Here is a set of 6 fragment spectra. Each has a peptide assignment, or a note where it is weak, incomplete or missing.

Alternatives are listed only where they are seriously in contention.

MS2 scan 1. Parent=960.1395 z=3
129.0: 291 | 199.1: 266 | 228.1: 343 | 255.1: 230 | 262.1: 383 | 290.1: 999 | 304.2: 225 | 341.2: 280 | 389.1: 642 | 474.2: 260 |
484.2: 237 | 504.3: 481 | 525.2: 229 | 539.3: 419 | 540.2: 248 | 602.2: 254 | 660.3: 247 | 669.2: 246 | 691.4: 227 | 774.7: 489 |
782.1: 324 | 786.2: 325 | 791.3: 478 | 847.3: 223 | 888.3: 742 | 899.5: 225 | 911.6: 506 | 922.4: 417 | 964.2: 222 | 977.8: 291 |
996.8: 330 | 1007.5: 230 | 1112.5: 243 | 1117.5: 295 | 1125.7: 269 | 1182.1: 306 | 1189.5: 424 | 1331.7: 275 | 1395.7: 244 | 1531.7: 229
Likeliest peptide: no peptide assigned
Observed mass: 2877.397 Da

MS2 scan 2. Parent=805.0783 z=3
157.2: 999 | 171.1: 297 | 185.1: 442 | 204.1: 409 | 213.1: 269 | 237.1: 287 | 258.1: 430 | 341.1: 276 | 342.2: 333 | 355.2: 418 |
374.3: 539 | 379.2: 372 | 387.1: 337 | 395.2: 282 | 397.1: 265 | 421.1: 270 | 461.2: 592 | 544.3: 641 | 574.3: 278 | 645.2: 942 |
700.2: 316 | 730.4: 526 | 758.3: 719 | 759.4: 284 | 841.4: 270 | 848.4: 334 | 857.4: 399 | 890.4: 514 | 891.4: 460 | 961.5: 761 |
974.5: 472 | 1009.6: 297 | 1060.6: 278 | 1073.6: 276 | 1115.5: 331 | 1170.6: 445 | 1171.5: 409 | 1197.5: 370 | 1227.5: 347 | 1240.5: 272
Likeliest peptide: AIAEGIYEQLENGITNTLSGLGK, carrying a sodium ion in place of a proton (+21.982 Da) at an undetermined site
Match confidence: possible
Observed mass: 2412.213 Da
Marked peaks: a2 at 157.2, b2 at 185.1, y2 at 204.1, y4 at 374.3, y8++ at 395.2, y5 at 461.2, y6 at 574.3, y16++ at 848.4, y9 at 890.4, y11 at 1060.6, y21++ at 1115.5

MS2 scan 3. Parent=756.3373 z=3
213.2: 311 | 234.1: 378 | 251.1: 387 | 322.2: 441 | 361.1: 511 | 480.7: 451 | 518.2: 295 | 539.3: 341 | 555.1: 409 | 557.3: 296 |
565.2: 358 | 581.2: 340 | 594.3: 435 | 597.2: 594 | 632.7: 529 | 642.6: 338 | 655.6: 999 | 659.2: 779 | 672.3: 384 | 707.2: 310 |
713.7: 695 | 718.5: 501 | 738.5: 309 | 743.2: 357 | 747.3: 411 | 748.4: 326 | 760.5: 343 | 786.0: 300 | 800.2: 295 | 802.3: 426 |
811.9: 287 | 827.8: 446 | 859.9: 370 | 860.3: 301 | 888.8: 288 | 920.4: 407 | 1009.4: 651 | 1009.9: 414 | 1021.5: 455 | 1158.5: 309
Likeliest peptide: LHADAHDFDSHTSDLEDVSR
Match confidence: probable
Modifications: none
Chemical formula: C94H139N29O37
Calculated monoisotopic mass: 2265.9887 Da
Error: +0.6 ppm
Intensity explained: 28%
Protein match: Photosystem I P700 chlorophyll a apoprotein A1 (psaA, Q10VT7)
Observed mass: 2265.990 Da
Marked peaks: b2 at 251.1, b3 at 322.2, y3 at 361.1, b10++ or b15+++ at 555.1, y6 at 718.5, b7 at 760.5, y14++ at 811.9, y8 at 920.4, y18++ at 1009.4, y9 at 1021.5, y10 at 1158.5

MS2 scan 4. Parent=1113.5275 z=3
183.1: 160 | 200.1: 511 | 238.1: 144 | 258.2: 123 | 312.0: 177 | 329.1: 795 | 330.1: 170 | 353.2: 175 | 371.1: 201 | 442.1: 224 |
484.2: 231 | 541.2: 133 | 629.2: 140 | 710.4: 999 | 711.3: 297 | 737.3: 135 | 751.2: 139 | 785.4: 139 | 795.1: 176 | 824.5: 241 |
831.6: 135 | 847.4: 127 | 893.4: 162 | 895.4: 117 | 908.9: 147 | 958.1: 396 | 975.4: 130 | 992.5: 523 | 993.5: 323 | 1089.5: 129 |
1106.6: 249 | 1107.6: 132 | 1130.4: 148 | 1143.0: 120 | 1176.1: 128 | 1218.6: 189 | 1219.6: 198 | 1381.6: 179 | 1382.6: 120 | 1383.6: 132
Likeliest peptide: AQEIVDLSSN(+0.98)GYYM(+15.99)LQQFQNPANPEIHSK
Match confidence: likely
Alternative assignments: AQEIVDLSSNGYYM(+15.99)LQQFQN(+0.98)PANPEIHSK, unlikely
The peaks do not settle the modification site.
Observed mass: 3337.561 Da
Marked peaks, taking the likeliest candidate: b2-NH3 at 183.1, b2 at 200.1, b3-NH3 at 312.0, b3 at 329.1, y3-H2O at 353.2, y3 at 371.1, b4 at 442.1, y4 at 484.2, b5 at 541.2, y6 at 710.4, y6 M+1 at 711.3, b14++ at 795.1, y7 at 824.5, y8 at 895.4, y9-NH3 at 975.4, y9 at 992.5, y9 M+1 at 993.5, y10-NH3 at 1089.5, y10 at 1106.6, y10 M+1 at 1107.6, y12 at 1381.6, y12 M+1 at 1382.6

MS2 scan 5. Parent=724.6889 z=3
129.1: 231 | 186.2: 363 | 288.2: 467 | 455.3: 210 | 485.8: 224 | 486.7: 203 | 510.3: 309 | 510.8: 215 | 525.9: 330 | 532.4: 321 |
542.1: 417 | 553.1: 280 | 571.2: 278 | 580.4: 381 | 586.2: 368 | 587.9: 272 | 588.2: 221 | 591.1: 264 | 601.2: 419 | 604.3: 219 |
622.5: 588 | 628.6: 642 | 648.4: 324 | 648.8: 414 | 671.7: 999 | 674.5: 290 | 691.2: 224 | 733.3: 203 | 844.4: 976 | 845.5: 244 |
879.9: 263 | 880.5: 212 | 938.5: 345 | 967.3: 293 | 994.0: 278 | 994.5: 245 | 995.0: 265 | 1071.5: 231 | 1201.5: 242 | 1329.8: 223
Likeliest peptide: GQLDDSRPSN(+0.98)EKPVTGSDLR
Match confidence: likely
Observed mass: 2171.045 Da
Marked peaks: b2 at 186.2, y2 at 288.2, b17+++ at 591.1, b11++ at 601.2, y6 at 648.4, y8 at 844.4, y8 M+1 at 845.5, y16++ at 879.9, b9-H2O at 938.5, y18++ at 994.0, b10 at 1071.5

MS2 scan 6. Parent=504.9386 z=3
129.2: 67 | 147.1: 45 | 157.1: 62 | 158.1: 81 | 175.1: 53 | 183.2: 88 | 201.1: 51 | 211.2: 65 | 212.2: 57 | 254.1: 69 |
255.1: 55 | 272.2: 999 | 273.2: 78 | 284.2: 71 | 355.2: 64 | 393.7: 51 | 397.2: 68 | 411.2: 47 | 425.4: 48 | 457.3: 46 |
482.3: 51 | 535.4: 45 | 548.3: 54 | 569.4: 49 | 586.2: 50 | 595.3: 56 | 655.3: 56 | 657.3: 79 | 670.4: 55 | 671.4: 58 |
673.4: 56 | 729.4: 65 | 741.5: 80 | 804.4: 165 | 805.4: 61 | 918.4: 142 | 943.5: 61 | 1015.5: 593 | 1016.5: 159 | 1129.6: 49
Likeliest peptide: SPVSSSQVATTIAHK
Match confidence: probable
Modifications: none
Chemical formula: C64H109N19O23
Calculated monoisotopic mass: 1511.7944 Da
Error: -0.3 ppm
Intensity explained: 12%
Protein match: Carboxysome assembly protein CcmM (Tery_3849, Q10XY3)
Observed mass: 1511.794 Da
Marked peaks: y1-H2O at 129.2, y1 at 147.1, a2 at 157.1, y3 at 355.2, y5 at 569.4, y6 at 670.4, b7 at 673.4, y7 at 741.5

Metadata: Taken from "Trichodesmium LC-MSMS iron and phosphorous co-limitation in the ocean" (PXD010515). The biological source of the sample is Trichodesmium erythraeum IMS101. Sample conditions: strain: IMS101. Protease: trypsin. Spectra were acquired on Orbitrap Fusion. The fragment scans are low resolution (about ±0.5 m/z).